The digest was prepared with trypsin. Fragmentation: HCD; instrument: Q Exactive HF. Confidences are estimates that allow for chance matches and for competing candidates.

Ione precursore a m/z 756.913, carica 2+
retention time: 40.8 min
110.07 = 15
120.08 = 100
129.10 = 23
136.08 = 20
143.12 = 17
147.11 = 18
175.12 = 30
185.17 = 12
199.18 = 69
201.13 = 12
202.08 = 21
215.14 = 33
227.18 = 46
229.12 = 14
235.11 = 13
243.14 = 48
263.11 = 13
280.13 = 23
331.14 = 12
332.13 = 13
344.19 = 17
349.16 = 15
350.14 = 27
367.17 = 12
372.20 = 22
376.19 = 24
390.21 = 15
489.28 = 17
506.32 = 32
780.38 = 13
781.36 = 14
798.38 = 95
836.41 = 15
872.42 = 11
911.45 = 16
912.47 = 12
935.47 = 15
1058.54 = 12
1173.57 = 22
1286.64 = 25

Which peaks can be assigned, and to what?
- 110.07: Imm-H
- 120.08: Imm-F
- 129.10: y1-H2O+
- 147.11: y1+
- 199.18: a2+
- 201.13: internal ID-CO
- 227.18: b2+
- 229.12: internal ID
- 235.11: internal DF-CO
- 263.11: internal DF
- 376.19: internal IDF
- 489.28: internal IIDF
- 798.38: y7+
- 1058.54: y9+
- 1173.57: y10+
- 1286.64: y11+

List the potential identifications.
LIIDFIPNHTSDK, near certain

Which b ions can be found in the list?
b2.

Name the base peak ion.
The ion observed at m/z 120.08 is Imm-F. It represents the immonium ion of phenylalanine.